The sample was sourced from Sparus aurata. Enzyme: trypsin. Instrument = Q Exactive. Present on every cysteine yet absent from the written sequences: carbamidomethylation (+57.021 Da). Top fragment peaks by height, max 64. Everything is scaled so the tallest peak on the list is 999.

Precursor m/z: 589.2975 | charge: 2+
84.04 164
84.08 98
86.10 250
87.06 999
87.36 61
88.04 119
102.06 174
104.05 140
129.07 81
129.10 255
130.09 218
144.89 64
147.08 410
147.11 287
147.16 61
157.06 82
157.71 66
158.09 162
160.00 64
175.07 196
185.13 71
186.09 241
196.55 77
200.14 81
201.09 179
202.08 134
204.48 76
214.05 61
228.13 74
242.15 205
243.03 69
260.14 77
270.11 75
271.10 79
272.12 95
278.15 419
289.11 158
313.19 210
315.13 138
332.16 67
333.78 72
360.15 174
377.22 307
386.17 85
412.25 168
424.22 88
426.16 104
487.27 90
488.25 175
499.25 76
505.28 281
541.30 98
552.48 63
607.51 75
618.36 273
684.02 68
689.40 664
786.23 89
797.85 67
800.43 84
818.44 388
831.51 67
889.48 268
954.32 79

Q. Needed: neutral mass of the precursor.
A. Result 1176.580 Da; calc: (m/z − 1.00728) × 2.

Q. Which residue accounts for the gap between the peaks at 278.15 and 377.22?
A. The gap amounts to 99.07; the matching residue is valine (V) at residue mass 99.07.

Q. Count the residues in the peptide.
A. Residue count: 11.

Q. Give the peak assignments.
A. 147.11: y(1) +K, 278.15: y(2) +M, 377.22: y(3) +V, 505.28: y(4) +Q, 618.36: y(5) +I, 689.40: y(6) +A, 818.44: y(7) +E, 889.48: y(8) +A, 175.07: b(2) +SS, 289.11: b(3) +N, 360.15: b(4) +A, 129.10: y(1)-H2O, 130.09: y(1)-NH3, 260.14: y(2)-H2O, 487.27: y(4)-H2O, 488.25: y(4)-NH3, 800.43: y(7)-H2O, 157.06: b(2)-H2O, 271.10: b(3)-H2O, 147.08: a(2), 332.16: a(4), 158.09: NA-CO internal, 185.13: AI internal, 186.09: NA internal, 200.14: QV-CO internal, 201.09: AE internal, 202.08: SN internal, 228.13: QV internal, 242.15: IQ internal, 272.12: AEA internal, 313.19: AIQ internal, 315.13: NAE internal, 386.17: NAEA internal, 412.25: AIQV internal, 84.04: immonium E-H2O, 84.08: immonium K-NH3, 86.10: immonium L/I, 87.06: immonium N, 102.06: immonium E, 104.05: immonium M

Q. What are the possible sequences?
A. SSNAEAIQVMK (firm)

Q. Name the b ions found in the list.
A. b2, b3 and b4.

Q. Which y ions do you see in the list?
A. y1, y2, y3, y4, y5, y6, y7 and y8.

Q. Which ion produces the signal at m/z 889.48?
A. mz=889.48; ion=y(8); description=the last 8 residues (AEAIQVMK), charge 1+

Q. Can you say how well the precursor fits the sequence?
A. The calculated m/z comes out at 589.2977, for an error of -0.4 ppm.